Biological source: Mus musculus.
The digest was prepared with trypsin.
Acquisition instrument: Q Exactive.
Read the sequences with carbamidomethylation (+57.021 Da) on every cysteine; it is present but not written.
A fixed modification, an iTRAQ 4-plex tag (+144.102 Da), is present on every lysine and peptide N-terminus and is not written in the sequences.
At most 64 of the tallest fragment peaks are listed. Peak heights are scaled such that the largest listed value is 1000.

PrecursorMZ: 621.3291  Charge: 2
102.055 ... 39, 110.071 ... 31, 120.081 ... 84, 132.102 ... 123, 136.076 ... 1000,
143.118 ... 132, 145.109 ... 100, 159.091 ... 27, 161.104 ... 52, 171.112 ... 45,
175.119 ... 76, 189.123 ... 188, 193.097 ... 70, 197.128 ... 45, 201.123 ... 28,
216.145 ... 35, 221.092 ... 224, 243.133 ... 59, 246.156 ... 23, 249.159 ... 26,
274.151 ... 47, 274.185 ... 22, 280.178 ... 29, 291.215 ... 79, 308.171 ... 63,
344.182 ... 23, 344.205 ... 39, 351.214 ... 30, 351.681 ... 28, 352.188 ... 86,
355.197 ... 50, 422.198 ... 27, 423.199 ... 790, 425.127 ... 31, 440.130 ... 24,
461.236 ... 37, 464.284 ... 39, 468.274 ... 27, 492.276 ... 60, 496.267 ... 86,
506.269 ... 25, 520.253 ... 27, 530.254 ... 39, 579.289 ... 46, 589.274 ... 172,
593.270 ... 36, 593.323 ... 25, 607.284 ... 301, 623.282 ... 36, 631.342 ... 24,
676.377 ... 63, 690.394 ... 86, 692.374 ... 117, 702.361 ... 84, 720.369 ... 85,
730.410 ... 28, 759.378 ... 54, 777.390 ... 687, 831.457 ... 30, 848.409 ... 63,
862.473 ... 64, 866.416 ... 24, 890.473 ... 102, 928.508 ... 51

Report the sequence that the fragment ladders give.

The uncharged mass of the precursor at m/z 621.3291 (2+) is 1240.644 Da.

Reading the y ions from the C-terminus, with water plus a proton (19.018) as the start:
y1 132.102: +113.084 = L/I
y2 189.123: +57.021 = G
y3 352.188: +163.065 = Y
Between the last y ion and the whole peptide (MH+): 889.46 = residues not identified by this step

Series: b; read from: N-terminus; start: a proton (1.007):
b1 308.171: +307.164 = Y with the terminal +144.10
b2 423.199: +115.028 = D
b3 520.253: +97.054 = P
b4 607.284: +87.031 = S
b5 720.369: +113.085 = L/I
b6 777.390: +57.021 = G
b7 890.473: +113.083 = L/I
Between the last b ion and the whole peptide (MH+ - H2O): 333.17 = a mass that would fit F + W

The peptide assignment is YDPSIGIYGL, for which the calculated mass is 1240.646 Da. Telling L from I takes more than these masses.

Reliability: 99%
Interpreted peaks:
* 132.10 = y1
* 189.12 = y2
* 352.19 = y3
* 308.17 = b1
* 423.20 = b2
* 520.25 = b3
* 607.28 = b4
* 720.37 = b5
* 777.39 = b6
* 890.47 = b7
* 171.11 = y2-H2O
* 589.27 = b4-H2O
* 702.36 = b5-H2O
* 759.38 = b6-H2O
* 280.18 = a1
* 579.29 = a4
* 692.37 = a5
* 862.47 = a7
* 193.10 = YG-CO internal
* 201.12 = SI internal
* 221.09 = YG internal
* 355.20 = PSIG internal
* 631.34 = PSIGIY internal
* 136.08 = immonium Y
* 145.11 = intact tag